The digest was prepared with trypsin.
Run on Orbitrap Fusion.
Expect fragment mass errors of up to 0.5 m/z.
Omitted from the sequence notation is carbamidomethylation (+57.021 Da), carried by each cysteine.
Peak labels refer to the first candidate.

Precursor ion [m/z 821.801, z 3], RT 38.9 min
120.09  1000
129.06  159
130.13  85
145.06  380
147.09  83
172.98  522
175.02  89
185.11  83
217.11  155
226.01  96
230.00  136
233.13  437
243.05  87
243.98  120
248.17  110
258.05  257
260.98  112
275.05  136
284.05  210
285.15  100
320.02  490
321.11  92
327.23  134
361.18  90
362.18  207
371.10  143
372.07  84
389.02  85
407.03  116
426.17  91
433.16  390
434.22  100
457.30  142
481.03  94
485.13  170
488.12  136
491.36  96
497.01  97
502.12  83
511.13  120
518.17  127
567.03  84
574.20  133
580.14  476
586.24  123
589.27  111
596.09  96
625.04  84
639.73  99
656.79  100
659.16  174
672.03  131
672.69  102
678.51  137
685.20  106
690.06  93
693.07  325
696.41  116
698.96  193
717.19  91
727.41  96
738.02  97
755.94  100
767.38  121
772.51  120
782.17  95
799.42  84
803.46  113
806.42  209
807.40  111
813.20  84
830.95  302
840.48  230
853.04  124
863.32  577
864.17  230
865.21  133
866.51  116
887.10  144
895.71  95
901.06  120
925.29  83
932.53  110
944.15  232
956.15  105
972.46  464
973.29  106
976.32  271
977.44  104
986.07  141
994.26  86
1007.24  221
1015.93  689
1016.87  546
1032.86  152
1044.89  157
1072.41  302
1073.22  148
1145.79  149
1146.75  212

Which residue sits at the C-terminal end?
Lysine (K).

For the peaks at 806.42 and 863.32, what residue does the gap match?
The separation is 56.90, consistent with glycine (G) at residue mass 57.02.

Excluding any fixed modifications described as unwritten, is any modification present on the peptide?
No reportable modification.

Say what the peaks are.
- y1 +K, 147.09
- y2 +T, 248.17
- y3 +N, 362.18
- y5 +FA, 580.14
- y6 +I, 693.07
- y7 +L, 806.42
- y8 +G, 863.32
- y9 +I, 976.32
- y15²⁺, 830.95
- y17²⁺ +LL, 944.15
- y18²⁺ +G, 972.46
- y20²⁺ +IS, 1072.41
- b2 +TA, 172.98
- b3 +F, 320.02
- b8, 803.46
- b5-H2O, 502.12
- a2, 145.06
- y4 or b4, 433.16
- y19²⁺ or b19²⁺, 1015.93
- Imm-F, 120.09
- y7 M+1, 807.40
- y8 M+1, 864.17
- y9 M+1, 977.44

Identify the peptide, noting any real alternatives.
- TAFISGLLVNDKDLIGLIFANTK (prob. 99%)